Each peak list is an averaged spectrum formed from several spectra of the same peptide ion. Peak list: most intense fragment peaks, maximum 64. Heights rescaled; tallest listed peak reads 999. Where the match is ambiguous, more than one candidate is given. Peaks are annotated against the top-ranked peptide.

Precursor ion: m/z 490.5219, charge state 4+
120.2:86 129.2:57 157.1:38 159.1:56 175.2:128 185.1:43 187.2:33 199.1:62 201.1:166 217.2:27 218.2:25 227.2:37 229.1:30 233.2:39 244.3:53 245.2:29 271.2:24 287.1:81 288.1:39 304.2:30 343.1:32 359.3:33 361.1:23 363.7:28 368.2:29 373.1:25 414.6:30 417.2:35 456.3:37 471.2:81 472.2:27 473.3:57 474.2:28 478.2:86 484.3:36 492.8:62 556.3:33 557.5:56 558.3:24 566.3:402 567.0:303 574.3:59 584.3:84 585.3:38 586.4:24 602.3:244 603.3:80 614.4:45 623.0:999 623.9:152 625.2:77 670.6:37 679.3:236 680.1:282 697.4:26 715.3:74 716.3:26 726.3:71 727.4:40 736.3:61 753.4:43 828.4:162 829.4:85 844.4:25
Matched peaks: y1 +R = 175.2 | y3 +AI = 359.3 | y4 +N = 473.3 | y7 +PEE = 828.4 | y8++ +R = 492.8 | y10++ +LF = 623.0 | b7 = 715.3 | y1-H2O = 157.1 | y2-NH3 = 271.2 | b5-H2O = 471.2 | b7-H2O = 697.4 | y9++ or b10++ = 566.3 | b6-H2O or y5-H2O = 584.3 | y5 or b6 = 602.3 | y11++ or b12++ = 679.3 | immonium F = 120.2 | b7 isotope = 716.3 | y7 isotope = 829.4
Sequences that fit: {"KTDGSILLFRPEENAIR": "99%"}
Modifications: none | Calculated mass: 1958.0585 Da | Matched intensity: 52% | Backbone bonds with an ion: 6 of 16

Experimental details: The sample analysed here came from Zea mays. Acquired with HCD fragmentation. Expect fragment mass errors of up to 0.5 m/z.